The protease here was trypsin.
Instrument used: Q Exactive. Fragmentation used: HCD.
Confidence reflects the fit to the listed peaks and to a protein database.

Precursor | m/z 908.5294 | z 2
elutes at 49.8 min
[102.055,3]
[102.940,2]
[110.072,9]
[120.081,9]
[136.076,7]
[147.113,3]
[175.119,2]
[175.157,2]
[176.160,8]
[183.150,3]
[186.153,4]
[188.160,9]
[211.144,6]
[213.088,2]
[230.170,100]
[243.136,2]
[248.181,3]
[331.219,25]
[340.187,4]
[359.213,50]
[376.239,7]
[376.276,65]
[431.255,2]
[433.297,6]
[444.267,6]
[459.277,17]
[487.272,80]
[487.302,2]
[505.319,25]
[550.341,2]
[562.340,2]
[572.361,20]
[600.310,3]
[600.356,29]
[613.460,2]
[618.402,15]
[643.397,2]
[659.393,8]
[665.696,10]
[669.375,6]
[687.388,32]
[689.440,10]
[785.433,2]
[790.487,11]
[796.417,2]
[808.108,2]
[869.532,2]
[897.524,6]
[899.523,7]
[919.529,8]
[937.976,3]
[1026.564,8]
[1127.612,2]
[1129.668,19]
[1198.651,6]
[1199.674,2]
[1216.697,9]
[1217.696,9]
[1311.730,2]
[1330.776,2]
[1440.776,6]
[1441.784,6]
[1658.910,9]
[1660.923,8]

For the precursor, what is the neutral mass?
Computed: 1815.044 Da. Method: (m/z − 1.00728) × 2.

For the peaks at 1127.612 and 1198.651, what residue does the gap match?
Measured gap 71.039 versus residue mass 71.037: a match to alanine (A).

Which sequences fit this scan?
- [+229.1629]-EQISPLETALEK[+229.1629] (0.99)

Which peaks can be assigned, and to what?
376.28: y1
505.32: y2
618.40: y3
689.44: y4
790.49: y5
919.53: y6
1129.67: y8
1216.70: y9
359.21: b1
487.27: b2
600.36: b3
687.39: b4
897.52: b6
1026.56: b7
1127.61: b8
1198.65: b9
1311.73: b10
1440.78: b11
1199.67: y9-NH3
669.38: b4-H2O
331.22: a1
459.28: a2
572.36: a3
659.39: a4
869.53: a6
899.52: precursor-H2O++
183.15: int. PL-CO
211.14: int. PL
243.14: int. LE
340.19: int. PLE
102.06: immonium E
230.17: whole tag
1217.70: y9 iso1
1441.78: b11 iso1

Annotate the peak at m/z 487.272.
The peak at m/z 487.272 belongs to b2, i.e. the first 2 residues (EQ), charge 1+.